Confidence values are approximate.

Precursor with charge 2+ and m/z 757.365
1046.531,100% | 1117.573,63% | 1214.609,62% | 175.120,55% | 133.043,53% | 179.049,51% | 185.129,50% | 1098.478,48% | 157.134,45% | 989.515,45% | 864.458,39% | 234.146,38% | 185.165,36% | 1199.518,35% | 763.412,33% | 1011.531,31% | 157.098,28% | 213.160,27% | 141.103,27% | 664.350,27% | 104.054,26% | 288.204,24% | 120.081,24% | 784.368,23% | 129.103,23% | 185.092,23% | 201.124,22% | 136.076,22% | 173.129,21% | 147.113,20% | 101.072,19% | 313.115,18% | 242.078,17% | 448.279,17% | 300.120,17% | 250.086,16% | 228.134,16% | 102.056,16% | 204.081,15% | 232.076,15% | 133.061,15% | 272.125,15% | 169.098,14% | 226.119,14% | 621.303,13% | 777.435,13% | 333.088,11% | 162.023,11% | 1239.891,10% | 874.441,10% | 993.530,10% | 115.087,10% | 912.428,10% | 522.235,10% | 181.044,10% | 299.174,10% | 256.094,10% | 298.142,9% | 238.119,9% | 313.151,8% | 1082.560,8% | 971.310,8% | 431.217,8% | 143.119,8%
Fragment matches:
y1 147.113
y2 234.146
y4 448.279
y6 664.350
y7 777.435
y8 864.458
y9 1011.531
y10 1082.560
b2 157.098
b3 272.125
y9-H2O 993.530
a2 129.103
Imm-E 102.056
Imm-F 120.081
Imm-C(cam) 133.043
Leading candidate: VGDC[Carbamidomethyl]AFSISETLSK
How sure: almost certain, 99%
Modified residues: carbamidomethylation on C4 | Molecular formula: C64H104N16O24S | Theoretical neutral mass: 1512.7130 Da | Bond coverage: 10 of 13 | Neutral mass: 1512.715 Da

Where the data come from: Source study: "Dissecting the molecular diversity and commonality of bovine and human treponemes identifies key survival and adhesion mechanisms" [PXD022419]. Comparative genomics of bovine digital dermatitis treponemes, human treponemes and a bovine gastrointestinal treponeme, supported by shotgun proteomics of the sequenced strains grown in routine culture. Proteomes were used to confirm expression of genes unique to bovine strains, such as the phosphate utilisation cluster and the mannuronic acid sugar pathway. Recorded for this sample: organism: Treponema sp. T19; material: cell pellet. Protease: trypsin. Spectra from Q Exactive.